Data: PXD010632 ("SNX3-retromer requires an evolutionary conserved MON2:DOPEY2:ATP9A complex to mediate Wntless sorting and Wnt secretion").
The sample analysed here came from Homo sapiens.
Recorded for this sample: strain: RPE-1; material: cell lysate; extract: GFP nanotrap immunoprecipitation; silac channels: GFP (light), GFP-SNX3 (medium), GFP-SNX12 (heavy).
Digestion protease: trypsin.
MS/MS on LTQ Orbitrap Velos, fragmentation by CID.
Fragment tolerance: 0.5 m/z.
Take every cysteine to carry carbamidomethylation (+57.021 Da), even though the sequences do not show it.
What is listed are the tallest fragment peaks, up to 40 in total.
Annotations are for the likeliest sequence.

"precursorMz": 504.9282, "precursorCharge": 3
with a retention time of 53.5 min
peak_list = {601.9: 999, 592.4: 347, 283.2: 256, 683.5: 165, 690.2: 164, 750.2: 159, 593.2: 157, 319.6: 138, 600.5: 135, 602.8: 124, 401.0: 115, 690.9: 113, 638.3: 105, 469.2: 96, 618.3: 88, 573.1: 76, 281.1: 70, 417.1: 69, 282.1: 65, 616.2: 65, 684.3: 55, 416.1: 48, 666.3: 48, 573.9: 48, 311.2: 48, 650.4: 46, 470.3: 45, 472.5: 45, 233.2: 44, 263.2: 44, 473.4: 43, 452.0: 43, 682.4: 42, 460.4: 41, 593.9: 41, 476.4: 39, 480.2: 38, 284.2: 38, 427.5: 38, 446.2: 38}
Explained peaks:
| m/z | ion |
|---|---|
| 480.2 | y(4) |
| 601.9 | y(11)²⁺ |
| 683.5 | y(12)²⁺ |
| 311.2 | b(2) |
| 283.2 | a(2) |
Plausible peptides:
1. FYGPQVNNISHTK(+8.01)	70%
Precursor neutral mass: 1511.763 Da